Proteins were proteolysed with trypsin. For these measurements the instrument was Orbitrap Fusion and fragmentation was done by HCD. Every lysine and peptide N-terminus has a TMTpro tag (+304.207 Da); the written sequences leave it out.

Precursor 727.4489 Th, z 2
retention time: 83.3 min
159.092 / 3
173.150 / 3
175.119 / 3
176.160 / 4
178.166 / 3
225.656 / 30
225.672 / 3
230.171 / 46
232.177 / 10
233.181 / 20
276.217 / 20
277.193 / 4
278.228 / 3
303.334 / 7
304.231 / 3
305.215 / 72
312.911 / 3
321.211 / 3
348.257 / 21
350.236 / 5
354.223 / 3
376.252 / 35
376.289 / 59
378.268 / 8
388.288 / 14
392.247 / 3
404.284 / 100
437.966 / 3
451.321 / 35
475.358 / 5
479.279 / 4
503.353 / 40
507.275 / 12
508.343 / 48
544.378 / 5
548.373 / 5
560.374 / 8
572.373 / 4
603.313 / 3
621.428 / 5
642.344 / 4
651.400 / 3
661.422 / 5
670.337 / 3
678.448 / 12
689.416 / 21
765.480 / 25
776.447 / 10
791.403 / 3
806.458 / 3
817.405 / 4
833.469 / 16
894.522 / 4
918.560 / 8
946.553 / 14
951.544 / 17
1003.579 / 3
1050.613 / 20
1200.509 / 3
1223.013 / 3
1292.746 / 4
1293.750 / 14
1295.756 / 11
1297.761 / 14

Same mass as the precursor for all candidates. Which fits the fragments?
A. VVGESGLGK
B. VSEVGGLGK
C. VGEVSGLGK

A: VVGESGLGK.

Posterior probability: 99%
Explained peaks:
m/z 305.22: tag ion
m/z 376.29: a1
m/z 404.28: b1
m/z 451.32: y1
m/z 475.36: a2
m/z 503.35: b2
m/z 508.34: y2
m/z 560.37: b3
m/z 621.43: y3
m/z 661.42: y4-NH3
m/z 678.45: y4
m/z 689.42: b4
m/z 765.48: y5
m/z 776.45: b5
m/z 833.47: b6
m/z 894.52: y6
m/z 918.56: a7
m/z 946.55: b7
m/z 951.54: y7
m/z 1003.58: b8
m/z 1050.61: y8